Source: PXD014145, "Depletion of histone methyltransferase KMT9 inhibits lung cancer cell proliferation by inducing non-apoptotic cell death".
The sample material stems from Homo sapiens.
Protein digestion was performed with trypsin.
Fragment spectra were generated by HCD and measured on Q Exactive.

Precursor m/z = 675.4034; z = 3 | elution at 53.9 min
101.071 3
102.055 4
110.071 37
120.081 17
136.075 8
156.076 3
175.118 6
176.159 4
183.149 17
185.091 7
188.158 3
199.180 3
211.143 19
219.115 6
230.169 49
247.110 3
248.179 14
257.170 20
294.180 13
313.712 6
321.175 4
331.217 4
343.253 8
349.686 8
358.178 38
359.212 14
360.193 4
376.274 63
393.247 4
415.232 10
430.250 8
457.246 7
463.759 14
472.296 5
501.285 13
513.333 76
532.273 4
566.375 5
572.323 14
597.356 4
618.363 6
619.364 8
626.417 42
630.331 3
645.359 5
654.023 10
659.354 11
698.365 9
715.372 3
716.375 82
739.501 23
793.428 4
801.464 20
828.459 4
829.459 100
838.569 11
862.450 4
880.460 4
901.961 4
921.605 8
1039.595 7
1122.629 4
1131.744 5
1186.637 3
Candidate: (tmt)-EAAASGLPLM(ox)VIIHK(tmt)
Match probability: 99%
Mods: a TMT 6/10/11-plex tag on the N-terminus, oxidation on M10 and a TMT 6/10/11-plex tag on K15
Molecular formula: C86[13C]8H160N20[15N]2O24S
Error: -1.1 ppm
Intensity explained: 78%
Backbone bonds with an ion: 13 of 14
From protein: Thioredoxin domain-containing protein 12 (TXNDC12, O95881)
Organism: Homo sapiens
Order not shown by the fragments: P8-L9
Fragment annotation: 102.055 (Imm-E), 110.071 (Imm-H), 183.149 (internal LP-CO), 211.143 (internal LP), 219.115 (internal M(ox)V-CO), 230.169 (intact tag), 247.110 (internal M(ox)V), 257.170 (y2++), 313.712 (y3++), 331.217 (a1+), 358.178 (internal PLM(ox)), 359.212 (b1+), 360.193 (internal LM(ox)V), 376.274 (y1+), 430.250 (b2+), 457.246 (internal PLM(ox)V), 501.285 (b3+), 513.333 (y2+), 572.323 (b4+), 626.417 (y3+), 659.354 (b5+), 698.365 (b6-H2O+), 716.375 (b6+), 739.501 (y4+), 801.464 (a7+), 829.459 (b7+), 838.569 (y5+), 921.605 (y6-CH4SO+), 1039.595 (b9+), 1122.629 (b10-CH4SO+), 1131.744 (y8-CH4SO+), 1186.637 (b10+)